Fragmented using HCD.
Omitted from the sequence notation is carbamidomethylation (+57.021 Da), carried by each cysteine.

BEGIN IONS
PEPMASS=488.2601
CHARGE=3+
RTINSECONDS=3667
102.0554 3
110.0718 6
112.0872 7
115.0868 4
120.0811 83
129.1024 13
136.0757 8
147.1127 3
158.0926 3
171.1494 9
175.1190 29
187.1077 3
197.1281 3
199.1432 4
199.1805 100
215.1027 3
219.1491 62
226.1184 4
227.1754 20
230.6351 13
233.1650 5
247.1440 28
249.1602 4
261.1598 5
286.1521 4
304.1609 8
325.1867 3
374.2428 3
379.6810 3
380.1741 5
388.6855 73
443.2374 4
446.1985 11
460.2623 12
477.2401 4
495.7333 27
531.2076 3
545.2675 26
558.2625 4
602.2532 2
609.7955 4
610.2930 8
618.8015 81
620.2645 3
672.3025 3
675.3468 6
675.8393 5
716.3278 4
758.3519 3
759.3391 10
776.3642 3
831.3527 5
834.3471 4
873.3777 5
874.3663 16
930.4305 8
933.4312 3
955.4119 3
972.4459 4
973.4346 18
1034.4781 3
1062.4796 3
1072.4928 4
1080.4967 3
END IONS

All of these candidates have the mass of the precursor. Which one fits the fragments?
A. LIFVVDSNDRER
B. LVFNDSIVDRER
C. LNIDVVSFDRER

A. Matches (b and y ions) = 13 for A, 5 for B and 5 for C.

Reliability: 0.99
What each peak is: 175.1190 y1 | 304.1609 y2 | 460.2623 y3 | 230.6351 y3^2+ | 776.3642 y6 | 388.6855 y6^2+ | 446.1985 y7^2+ | 495.7333 y8^2+ | 545.2675 y9^2+ | 618.8015 y10^2+ | 675.3468 y11^2+ | 227.1754 b2 | 374.2428 b3 | 158.0926 y1-NH3 | 286.1521 y2-H2O | 443.2374 y3-NH3 | 558.2625 y4-NH3 | 672.3025 y5-NH3 | 758.3519 y6-H2O | 759.3391 y6-NH3 | 379.6810 y6-H2O^2+ | 380.1741 y6-NH3^2+ | 873.3777 y7-H2O | 874.3663 y7-NH3 | 972.4459 y8-H2O | 973.4346 y8-NH3 | 1072.4928 y9-NH3 | 609.7955 y10-H2O^2+ | 610.2930 y10-NH3^2+ | 199.1805 a2 | 171.1494 internal-VV-CO | 187.1077 internal-VD-CO | 199.1432 internal-VV | 215.1027 internal-VD | 219.1491 internal-FV-CO | 233.1650 internal-IF-CO | 247.1440 internal-FV | 261.1598 internal-IF | 102.0554 E immonium | 112.0872 R-NH3 immonium | 120.0811 F immonium